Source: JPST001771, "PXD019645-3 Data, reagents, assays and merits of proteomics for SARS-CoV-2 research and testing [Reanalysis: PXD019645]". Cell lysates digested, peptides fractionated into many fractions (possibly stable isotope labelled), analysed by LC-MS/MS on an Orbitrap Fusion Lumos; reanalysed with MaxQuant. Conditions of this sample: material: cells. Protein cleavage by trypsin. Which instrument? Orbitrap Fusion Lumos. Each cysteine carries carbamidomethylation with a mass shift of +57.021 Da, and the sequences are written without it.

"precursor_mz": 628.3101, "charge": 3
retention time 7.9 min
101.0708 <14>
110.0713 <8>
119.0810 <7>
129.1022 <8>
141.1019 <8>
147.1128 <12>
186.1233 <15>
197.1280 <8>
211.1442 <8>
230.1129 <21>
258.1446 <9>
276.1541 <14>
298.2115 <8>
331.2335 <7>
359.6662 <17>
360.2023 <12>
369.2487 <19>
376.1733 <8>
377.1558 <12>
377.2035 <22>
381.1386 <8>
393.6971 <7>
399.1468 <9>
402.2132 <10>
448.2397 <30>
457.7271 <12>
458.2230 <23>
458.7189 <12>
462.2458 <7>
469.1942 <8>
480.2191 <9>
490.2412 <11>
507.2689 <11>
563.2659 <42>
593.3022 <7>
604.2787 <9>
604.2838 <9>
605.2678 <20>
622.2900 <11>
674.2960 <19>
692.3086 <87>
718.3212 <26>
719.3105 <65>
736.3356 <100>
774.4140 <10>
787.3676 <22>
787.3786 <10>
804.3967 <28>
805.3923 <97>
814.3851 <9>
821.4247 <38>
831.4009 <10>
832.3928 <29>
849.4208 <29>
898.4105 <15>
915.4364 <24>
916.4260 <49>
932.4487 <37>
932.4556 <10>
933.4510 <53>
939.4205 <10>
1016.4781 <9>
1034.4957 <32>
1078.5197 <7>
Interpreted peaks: y1 +K at 147.1128; y2 +E at 276.1541; y3 +T at 377.2035; y4 +A at 448.2397; y5 +D at 563.2659; y6 +E at 692.3086; y7 +I at 805.3923; y8 +Q at 933.4510; y9 +T at 1034.4957; b4 at 507.2689; b5 +D at 622.2900; b6 +N at 736.3356; b7 +I at 849.4208; b9 +TQ at 1078.5197; y1-H2O at 129.1022; y2-H2O at 258.1446; y6-H2O at 674.2960; y7-H2O at 787.3786; y8-H2O at 915.4364; y8-NH3 at 916.4260; y8-H2O²⁺ at 458.2230; y8-NH3²⁺ at 458.7189; y9-H2O at 1016.4781; b3-H2O at 376.1733; b3-NH3 at 377.1558; b4-NH3 at 490.2412; b5-H2O at 604.2838; b5-NH3 at 605.2678; b6-H2O at 718.3212; b6-NH3 at 719.3105; b6-H2O²⁺ at 359.6662; b7-H2O at 831.4009; b7-NH3 at 832.3928; b8-H2O at 932.4556; a1 at 101.0708; a7 at 821.4247; int(TQ) at 230.1129; int(HIDN) at 480.2191; imm H at 110.0713
First choice: QQHIDNITQIEDATEK
Match probability: 99%
Modifications: none | Monoisotopic mass: 1881.9068 Da | Backbone bonds with an ion: 12 of 15 | Order taken from the database: Q1-I4